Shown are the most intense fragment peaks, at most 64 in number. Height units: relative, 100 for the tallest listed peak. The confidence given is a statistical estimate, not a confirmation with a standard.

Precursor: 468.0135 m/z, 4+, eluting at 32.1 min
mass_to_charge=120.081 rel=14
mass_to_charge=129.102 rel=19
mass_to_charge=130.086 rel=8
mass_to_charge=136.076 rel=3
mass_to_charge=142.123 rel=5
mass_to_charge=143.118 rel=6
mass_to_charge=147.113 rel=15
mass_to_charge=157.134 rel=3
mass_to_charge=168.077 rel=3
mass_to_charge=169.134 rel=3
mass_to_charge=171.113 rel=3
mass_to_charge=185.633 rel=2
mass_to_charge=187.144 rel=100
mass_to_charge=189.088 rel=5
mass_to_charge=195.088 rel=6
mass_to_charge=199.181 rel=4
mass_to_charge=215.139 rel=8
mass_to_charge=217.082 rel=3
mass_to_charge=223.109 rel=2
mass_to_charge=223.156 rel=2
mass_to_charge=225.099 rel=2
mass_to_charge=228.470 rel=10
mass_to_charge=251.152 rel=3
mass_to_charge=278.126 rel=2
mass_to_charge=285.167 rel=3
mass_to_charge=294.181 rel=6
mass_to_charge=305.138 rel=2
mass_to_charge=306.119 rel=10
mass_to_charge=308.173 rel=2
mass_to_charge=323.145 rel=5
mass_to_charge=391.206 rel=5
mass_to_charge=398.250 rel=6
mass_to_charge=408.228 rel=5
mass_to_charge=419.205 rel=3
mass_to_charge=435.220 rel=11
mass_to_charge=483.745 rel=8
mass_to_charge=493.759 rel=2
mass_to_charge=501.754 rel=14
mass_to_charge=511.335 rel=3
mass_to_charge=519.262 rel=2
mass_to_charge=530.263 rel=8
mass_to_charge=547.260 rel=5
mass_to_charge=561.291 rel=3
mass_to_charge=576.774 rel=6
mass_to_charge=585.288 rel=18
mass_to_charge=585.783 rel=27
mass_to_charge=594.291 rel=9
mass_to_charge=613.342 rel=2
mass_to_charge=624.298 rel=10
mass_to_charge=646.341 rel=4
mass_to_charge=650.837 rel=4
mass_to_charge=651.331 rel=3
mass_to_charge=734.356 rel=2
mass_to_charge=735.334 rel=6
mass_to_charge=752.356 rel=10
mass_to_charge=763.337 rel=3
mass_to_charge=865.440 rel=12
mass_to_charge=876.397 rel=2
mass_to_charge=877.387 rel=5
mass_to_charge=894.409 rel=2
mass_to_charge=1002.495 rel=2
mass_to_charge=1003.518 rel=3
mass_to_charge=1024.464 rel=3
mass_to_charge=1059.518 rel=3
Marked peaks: y1 147.113; b2 285.167; b3 398.250; b4 511.335; y1-H2O 129.102; y1-NH3 130.086; y8-H2O 1003.518; imm(F) 120.081
Putative IDs:
* RQIILSHFEDKQVQK (0.90)
Mods: none; Molecular formula: C83H137N25O24; Calculated mass: 1868.0268 Da; Error: -1.0 ppm; Protein: Bifunctional 3'-5' exonuclease/ATP-dependent helicase WRN (WRN, Q14191); Neutral mass: 1868.025 Da
Probable second peptide in the scan: TIQGHLQSENFK (3+), giving b2 215.139; y2 294.181; y5 624.298; y6 752.356; y7 865.440; y8 1002.495; y9 1059.518

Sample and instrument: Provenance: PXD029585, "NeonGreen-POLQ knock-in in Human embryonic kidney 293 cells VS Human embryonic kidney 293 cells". Organism: Homo sapiens. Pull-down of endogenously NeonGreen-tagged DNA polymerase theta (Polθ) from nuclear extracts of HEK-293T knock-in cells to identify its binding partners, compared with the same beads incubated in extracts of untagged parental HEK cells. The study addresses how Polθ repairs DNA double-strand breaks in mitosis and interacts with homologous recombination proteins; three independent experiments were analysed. Nuclear extracts (5 mg) immunoprecipitated with mNeonGreen-Trap magnetic agarose beads, on-bead trypsin/LysC digestion, C18 StageTip desalting; label-free nanoLC-MS/MS on Orbitrap Exploris 480. Experimental condition: strain: HEK-293T; material: nuclear extract; extract: mNeonGreen-Trap immunoprecipitation. Digestion enzyme: trypsin. Precursors were fragmented using HCD; instrument: Orbitrap Exploris 480.